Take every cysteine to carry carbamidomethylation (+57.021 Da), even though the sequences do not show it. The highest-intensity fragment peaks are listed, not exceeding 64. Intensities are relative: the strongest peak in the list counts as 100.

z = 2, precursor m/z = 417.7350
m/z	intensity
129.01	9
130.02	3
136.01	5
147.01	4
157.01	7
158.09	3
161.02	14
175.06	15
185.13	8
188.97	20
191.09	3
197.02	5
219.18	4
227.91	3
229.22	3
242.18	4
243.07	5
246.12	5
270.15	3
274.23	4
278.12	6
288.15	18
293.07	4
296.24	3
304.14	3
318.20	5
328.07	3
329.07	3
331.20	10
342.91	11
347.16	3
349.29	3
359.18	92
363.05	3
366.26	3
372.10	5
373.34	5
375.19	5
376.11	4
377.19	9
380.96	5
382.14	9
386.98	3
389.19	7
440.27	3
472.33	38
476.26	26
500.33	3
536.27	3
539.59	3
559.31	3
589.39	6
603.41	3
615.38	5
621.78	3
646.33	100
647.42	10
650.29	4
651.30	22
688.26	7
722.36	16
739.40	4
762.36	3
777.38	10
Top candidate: GMGIVVMK (prob. 99%)
Molecular formula: C36H67N9O9S2
Calculated monoisotopic mass: 833.4503 Da
Mass error: +6.1 ppm
Intensity explained: 52%
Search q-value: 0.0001
Protein match: RNA recognition motif family protein (CGC20_15575, A0A3Q8IF50)
Observed mass: 833.455 Da
Order taken from the database: none
Labelled peaks: [(646.33, "y6+"), (359.18, "b4+"), (476.26, "y4+"), (188.97, "b2+"), (161.02, "a2+"), (777.38, "y7+"), (647.42, "y6+ 13C"), (377.19, "y3+"), (129.01, "y1-H2O+"), (688.26, "b7+"), (278.12, "y2+"), (589.39, "y5+"), (246.12, "b3+"), (147.01, "y1+"), (440.27, "b5-H2O+")]

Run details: Sample organism: Leishmania donovani. Proteolysis: trypsin. Instrument used: LTQ Orbitrap Velos. Expect fragment mass errors of up to 0.5 m/z.